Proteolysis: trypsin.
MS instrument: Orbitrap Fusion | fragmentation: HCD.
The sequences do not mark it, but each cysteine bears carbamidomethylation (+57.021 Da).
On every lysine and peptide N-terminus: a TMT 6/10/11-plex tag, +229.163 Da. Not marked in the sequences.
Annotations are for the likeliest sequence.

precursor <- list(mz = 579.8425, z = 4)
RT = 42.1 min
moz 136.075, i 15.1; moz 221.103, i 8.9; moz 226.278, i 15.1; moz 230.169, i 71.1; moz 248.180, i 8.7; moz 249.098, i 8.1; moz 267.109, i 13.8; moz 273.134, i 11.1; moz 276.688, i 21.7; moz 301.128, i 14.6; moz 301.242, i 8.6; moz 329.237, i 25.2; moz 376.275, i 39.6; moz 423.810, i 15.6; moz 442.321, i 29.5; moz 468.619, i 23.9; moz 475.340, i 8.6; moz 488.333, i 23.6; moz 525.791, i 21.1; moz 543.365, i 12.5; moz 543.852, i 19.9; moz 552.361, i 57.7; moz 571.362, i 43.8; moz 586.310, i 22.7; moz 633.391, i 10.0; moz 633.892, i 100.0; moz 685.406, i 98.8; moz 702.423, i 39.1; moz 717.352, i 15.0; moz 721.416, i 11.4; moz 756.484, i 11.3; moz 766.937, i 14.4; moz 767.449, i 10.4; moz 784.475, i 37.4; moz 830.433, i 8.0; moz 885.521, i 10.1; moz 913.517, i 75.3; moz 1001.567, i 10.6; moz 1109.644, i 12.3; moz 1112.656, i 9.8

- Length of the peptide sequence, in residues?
  It contains 13 residues.

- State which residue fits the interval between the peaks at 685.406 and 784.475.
  Observed difference: 99.069. Matching residue: valine (V). Residue mass: 99.068.

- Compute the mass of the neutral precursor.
  2315.341 Da. Working: subtract the proton mass 1.00728 from the m/z, then multiply by 4.

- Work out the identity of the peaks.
  376.28 y1
423.81 y3++
488.33 y4++
552.36 y5++
633.89 y6++
702.42 y7++
468.62 y7+++
766.94 y8++
329.24 b1
442.32 b2
571.36 b3
685.41 b4
784.48 b5
913.52 b6
525.79 b7++
543.85 y5-NH3++
767.45 b5-NH3
301.24 a1
543.37 a3
756.48 a5
885.52 a6
249.10 int. EH-H2O
267.11 int. EH
273.13 int. HY-CO
301.13 int. HY
136.08 imm. Y
230.17 intact tag

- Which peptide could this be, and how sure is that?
  VLENVEHYQELKK
ID confidence: confident

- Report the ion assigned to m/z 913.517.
  The ion at m/z 913.517 is b6, corresponding to the first 6 residues (VLENVE), charge 1+.

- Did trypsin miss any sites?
  The number of missed sites is 1: after K12.

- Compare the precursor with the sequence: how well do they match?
  The calculated m/z comes out at 579.8437, for an error of -2.1 ppm.

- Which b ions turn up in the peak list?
  b1, b2, b3, b4, b5, b6 and b7.